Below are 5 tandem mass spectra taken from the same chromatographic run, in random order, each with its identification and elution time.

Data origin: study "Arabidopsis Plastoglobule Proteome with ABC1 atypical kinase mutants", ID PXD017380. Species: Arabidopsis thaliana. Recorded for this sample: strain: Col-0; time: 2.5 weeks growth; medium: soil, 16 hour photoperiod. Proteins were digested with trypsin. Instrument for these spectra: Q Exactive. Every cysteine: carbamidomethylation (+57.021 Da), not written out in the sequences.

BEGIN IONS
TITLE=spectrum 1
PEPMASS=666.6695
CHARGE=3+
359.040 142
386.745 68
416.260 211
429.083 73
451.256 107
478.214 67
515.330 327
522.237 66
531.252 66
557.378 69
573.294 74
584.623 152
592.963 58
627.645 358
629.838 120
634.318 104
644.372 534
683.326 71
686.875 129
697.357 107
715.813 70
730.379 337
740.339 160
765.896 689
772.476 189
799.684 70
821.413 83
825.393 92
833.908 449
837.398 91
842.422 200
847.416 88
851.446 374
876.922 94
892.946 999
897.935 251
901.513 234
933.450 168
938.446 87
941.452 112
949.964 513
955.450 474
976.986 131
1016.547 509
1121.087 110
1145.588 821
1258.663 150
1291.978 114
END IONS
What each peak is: 416.260 y3 +LQR, 515.330 y4 +V, 644.372 y5 +E, 772.476 y6 +K, 386.745 y6^2, 901.513 y7 +E, 451.256 y7^2, 1016.547 y8 +D, 1145.588 y9 +E, 573.294 y9^2, 1258.663 y10 +L, 629.838 y10^2, 730.379 y12^2 +SN, 765.896 y13^2 +A, 842.422 y14^2 +H(ox), 892.946 y15^2 +T, 949.964 y16^2 +N, 740.339 b7, 833.908 y14-17^2, 941.452 y16-17^2, 522.237 b5-17
Best candidate: VNTH(ox)ASNLEDEKEVLQR, probability 90%
RT: 29.7 min

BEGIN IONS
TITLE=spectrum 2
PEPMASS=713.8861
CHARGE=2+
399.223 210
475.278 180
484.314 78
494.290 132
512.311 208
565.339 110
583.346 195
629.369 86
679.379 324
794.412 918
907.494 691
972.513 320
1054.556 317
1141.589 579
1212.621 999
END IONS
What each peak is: 679.379 y6, 794.412 y7 +N(deam), 907.494 y8 +L, 1054.556 y9 +F, 1141.589 y10 +S, 1212.621 y11 +A
Best candidate: TLASFLN(deam)GFSLQK, probability 98%
RT: 42.2 min

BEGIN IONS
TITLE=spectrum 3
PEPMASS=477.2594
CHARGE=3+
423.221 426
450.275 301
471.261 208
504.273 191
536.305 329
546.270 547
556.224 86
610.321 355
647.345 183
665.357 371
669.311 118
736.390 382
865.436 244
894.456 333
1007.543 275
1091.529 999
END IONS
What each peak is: 423.221 y3 +FEK, 536.305 y4 +L, 665.357 y5 +E, 736.390 y6 +A, 865.436 y7 +E, 1091.529 y9 +PE, 546.270 y9^2, 610.321 y10^2 +K, 894.456 b8, 1007.543 b9 +L, 504.273 b9^2, 647.345 y5-18, 471.261 precursor-18^3, 556.224 internal PEEAE, 669.311 internal PEEAEL
Best candidate: PLKPEEAELFEK, probability 99%
RT: 31.5 min

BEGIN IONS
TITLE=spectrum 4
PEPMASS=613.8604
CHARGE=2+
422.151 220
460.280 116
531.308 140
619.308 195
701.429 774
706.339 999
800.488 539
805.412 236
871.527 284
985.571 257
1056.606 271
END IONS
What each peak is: 460.280 y4, 531.308 y5 +A, 701.429 y7 +GL, 800.488 y8 +V, 871.527 y9 +A, 985.571 y10 +N, 1056.606 y11 +A
Best candidate: GIANAVGLALAEK, probability 99%
RT: 37.8 min

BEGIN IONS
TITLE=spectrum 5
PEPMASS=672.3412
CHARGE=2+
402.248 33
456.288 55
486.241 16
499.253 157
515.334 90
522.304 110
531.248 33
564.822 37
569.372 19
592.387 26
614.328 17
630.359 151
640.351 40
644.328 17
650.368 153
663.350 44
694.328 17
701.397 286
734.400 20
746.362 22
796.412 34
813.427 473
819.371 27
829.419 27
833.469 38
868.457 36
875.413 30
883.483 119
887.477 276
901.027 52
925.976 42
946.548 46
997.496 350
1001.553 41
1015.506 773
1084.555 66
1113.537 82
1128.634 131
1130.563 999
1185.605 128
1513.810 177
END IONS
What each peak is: 522.304 y4, 650.368 y5 +Q, 813.427 y6 +Y, 1015.506 y7 +W(ox), 1185.605 y9 +GL, 531.248 b5, 694.328 b6 +Y, 796.412 y6-17, 997.496 y7-18, 499.253 y7-18^2
Best candidate: ASGLW(ox)YQSFLR, probability 90%
RT: 40.1 min